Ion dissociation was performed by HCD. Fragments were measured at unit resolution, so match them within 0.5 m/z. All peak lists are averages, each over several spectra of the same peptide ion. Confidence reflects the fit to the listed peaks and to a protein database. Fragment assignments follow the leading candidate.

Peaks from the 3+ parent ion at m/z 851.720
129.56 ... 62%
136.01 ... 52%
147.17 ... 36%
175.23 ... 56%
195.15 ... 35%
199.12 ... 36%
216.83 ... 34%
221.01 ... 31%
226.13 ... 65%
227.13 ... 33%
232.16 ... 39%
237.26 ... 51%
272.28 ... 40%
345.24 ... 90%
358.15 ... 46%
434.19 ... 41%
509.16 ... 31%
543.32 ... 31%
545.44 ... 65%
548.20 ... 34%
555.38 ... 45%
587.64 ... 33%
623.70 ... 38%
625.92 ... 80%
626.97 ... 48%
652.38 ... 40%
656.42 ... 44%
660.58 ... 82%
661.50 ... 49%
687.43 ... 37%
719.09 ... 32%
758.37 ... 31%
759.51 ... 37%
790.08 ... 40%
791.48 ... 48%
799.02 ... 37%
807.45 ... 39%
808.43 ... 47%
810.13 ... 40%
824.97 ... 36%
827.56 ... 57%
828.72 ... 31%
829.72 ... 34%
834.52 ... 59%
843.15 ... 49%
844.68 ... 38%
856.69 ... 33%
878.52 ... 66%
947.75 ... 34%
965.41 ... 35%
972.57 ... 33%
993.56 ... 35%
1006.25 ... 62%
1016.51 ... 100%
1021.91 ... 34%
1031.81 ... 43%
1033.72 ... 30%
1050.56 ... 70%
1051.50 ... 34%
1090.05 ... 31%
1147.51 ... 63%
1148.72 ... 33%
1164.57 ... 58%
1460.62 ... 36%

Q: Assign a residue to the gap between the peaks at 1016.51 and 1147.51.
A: The gap is 131.00, which matches methionine (M), residue mass 131.04.

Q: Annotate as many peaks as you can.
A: 175.23 = y1, 232.16 = y2, 345.24 = y3, 545.44 = y5, 660.58 = y6, 791.48 = y7, 878.52 = y8, 993.56 = y9, 1050.56 = y10, 1164.57 = y11, 237.26 = b2, 1016.51 = b9, 1147.51 = b10, 947.75 = b17++, 1051.50 = y10 13C

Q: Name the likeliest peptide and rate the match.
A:
* VHPQPIDDNMNQNGDSMDTVIGR | near certain, 99%

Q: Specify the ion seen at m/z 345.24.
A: m/z 345.24 is labelled y3, which refers to the last 3 residues (IGR), charge 1+.

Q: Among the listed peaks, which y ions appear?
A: y1, y2, y3, y5, y6, y7, y8, y9, y10 and y11.

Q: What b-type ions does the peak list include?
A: b2, b9, b10 and b17.

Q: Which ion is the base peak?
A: Ion: b9. m/z: 1016.51. Corresponds to the first 9 residues (VHPQPIDDN), charge 1+.